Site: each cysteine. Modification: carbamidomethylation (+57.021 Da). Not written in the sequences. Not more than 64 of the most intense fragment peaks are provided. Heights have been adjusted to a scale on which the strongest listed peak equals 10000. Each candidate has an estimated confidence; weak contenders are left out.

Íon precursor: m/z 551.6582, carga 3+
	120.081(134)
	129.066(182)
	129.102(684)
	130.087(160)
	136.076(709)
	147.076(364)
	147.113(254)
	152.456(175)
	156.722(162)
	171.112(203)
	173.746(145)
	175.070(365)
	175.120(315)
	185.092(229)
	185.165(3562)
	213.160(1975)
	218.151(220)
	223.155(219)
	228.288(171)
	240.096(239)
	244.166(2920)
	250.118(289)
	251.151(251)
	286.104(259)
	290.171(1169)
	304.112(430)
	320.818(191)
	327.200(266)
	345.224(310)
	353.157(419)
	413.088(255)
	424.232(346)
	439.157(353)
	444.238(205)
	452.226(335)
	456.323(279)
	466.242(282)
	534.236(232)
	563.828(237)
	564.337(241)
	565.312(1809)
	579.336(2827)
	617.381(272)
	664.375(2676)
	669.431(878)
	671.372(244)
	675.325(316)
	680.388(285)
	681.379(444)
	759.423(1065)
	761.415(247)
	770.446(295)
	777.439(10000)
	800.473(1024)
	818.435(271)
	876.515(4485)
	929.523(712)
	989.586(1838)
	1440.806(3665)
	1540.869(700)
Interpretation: IVVTNHLVPTPHGIR 99%
Mods: none | Chemical formula: C75H125N23O19 | Calculated monoisotopic mass: 1651.9522 Da | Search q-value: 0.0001 | Stretches of unproven order: T4-N5, L7-V8, P11-H12, G13-I14
Matched peaks:
m/z 175.120: y1
m/z 345.224: y3
m/z 579.336: y5
m/z 290.171: y5^2
m/z 680.388: y6
m/z 777.439: y7
m/z 989.586: y9
m/z 563.828: y10^2
m/z 671.372: y12^2
m/z 1440.806: y13
m/z 770.446: y14^2
m/z 213.160: b2
m/z 664.375: b6
m/z 759.423: y7-18
m/z 185.165: a2
m/z 171.112: int(GI)
m/z 223.155: int(HL-28)
m/z 251.151: int(HL)
m/z 353.157: int(TNH)
m/z 452.226: int(VTNH)
m/z 466.242: int(TNHL)

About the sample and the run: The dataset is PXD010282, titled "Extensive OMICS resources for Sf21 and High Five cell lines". The study covers Spodoptera frugiperda and Trichoplusia ni. The protease used was trypsin. Where isotope peaks gave a fragment's charge, it was converted to its singly charged m/z.